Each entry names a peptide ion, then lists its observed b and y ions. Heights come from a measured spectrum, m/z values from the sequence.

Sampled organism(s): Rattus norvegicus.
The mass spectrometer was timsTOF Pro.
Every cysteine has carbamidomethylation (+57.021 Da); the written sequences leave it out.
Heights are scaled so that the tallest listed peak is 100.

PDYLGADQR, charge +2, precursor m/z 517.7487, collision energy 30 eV
418.204(43.3)[y3]  489.234(48.4)[b4]  489.242(59.9)[y4]  546.256(28.0)[b5]
546.263(100.0)[y5]  659.347(52.9)[y6]  732.320(42.7)[b7]  822.410(73.9)[y7]
937.437(30.6)[y8]

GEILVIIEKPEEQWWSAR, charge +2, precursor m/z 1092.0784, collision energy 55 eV
300.155(88.8)[b3]  413.239(100.0)[b4]  512.308(82.5)[b5]  625.392(43.8)[b6]
867.519(48.8)[b8]  1091.490(93.8)[y8]  1188.543(47.5)[y9]  1445.681(47.5)[y11]

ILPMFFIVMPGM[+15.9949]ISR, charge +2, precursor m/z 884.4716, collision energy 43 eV
602.337(80.0)[b5]  676.345(71.7)[y6]  749.405(53.3)[b6]  807.385(100.0)[y7]
906.454(91.7)[y8]  1019.538(48.3)[y9]  1166.606(51.7)[y10]

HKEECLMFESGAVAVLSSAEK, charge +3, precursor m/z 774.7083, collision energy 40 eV
434.225(73.7)[y4]  521.257(9.3)[y5]  524.246(43.2)[b4]  634.341(66.9)[y6]
674.787(47.5)[b11^2]  684.277(35.6)[b5]  710.305(100.0)[b12^2]  733.409(71.2)[y7]
797.361(28.8)[b6]  804.446(24.6)[y8]  903.515(68.7)[y9]  928.402(32.2)[b7]
974.552(40.7)[y10]  1031.573(39.0)[y11]  1075.470(39.0)[b8]  1118.605(34.7)[y12]
1247.648(29.7)[y13]  1525.757(31.3)[y15]

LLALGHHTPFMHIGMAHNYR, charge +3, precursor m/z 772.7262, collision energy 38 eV
227.175(56.1)[b2]  298.213(28.8)[b3]  452.225(42.5)[y3]  481.237(55.4)[y8^2]
544.306(40.3)[b10^2]  549.767(54.0)[y9^2]  589.284(66.2)[y4]  605.377(7.2)[b6]
609.826(38.1)[b11^2]  678.356(59.0)[b12^2]  688.821(37.4)[y11^2]  734.898(100.0)[b13^2]
737.348(44.6)[y12^2]  742.436(37.4)[b7]  763.408(46.8)[b14^2]  787.871(73.4)[y13^2]
791.362(40.3)[y6]  843.484(45.3)[b8]  848.383(53.2)[y7]  856.401(46.8)[y14^2]
924.930(62.6)[y15^2]  953.441(56.8)[y16^2]  961.467(30.9)[y8]  989.998(46.0)[b18^2]
1009.983(39.6)[y17^2]  1045.502(64.7)[y18^2]  1071.530(45.3)[b19^2]  1087.605(19.4)[b10]
1098.526(7.9)[y9]  1218.645(40.3)[b11]  1473.688(36.7)[y12]

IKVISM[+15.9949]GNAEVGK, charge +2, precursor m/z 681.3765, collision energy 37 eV
341.255(33.3)[b3]  454.339(48.3)[b4]  821.382(34.0)[y8]  908.414(100.0)[y9]
1021.498(91.2)[y10]  1120.567(34.7)[y11]  1215.640(29.9)[b12]

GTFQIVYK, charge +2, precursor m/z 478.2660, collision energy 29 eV
310.176(53.1)[y2]  409.245(79.6)[y3]  434.203(52.5)[b4]  522.329(99.4)[y4]
646.356(47.5)[b6]  650.387(100.0)[y5]  797.456(61.1)[y6]  898.503(27.8)[y7]